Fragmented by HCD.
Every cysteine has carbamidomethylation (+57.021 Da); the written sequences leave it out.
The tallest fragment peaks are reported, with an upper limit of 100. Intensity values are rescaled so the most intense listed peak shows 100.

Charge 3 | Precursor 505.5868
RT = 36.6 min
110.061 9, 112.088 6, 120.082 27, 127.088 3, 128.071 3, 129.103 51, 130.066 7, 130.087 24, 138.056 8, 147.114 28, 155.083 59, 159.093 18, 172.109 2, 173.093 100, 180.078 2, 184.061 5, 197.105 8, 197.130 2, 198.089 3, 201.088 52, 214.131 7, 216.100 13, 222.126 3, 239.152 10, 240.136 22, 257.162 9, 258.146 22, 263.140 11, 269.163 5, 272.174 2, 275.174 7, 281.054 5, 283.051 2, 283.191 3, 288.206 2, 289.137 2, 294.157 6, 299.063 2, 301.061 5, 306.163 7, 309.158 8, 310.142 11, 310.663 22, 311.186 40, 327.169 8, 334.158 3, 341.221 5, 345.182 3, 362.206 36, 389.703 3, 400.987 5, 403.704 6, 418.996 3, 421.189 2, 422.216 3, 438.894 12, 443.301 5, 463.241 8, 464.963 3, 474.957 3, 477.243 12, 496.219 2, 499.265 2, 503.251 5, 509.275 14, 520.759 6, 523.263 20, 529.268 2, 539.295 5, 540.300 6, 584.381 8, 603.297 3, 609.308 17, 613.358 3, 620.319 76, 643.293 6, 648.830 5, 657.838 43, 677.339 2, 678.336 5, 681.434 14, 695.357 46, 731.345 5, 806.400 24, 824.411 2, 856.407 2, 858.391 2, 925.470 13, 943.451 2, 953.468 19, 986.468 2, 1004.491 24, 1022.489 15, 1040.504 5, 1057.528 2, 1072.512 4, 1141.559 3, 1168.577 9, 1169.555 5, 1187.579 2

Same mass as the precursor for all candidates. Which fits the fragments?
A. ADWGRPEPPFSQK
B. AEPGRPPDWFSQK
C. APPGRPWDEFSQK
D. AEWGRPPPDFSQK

B, peptide AEPGRPPDWFSQK. Counting the matched b and y ions gives 4 for A, 9 for B, 5 for C and 6 for D.

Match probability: 99%
Fragment ions: 112.09 is R-NH3 immonium; 120.08 is F immonium; 129.10 is y1-H2O+; 130.09 is y1-NH3+; 147.11 is y1+; 159.09 is W immonium; 173.09 is a2+; 201.09 is b2+; 257.16 is y2-H2O+; 258.15 is y2-NH3+; 275.17 is y2+; 310.14 is internal PPD; 311.19 is internal PGR; 345.18 is y3-NH3+; 362.21 is y3+; 421.19 is internal WFS; 438.89 is y11+++; 496.22 is internal PPDW; 509.28 is y4+; 609.31 is y10++; 620.32 is internal PGRPPD; 643.29 is internal PPDWF; 648.83 is y11-H2O++; 657.84 is y11++; 677.34 is y5-H2O+; 678.34 is y5-NH3+; 695.36 is y5+; 1004.49 is y8+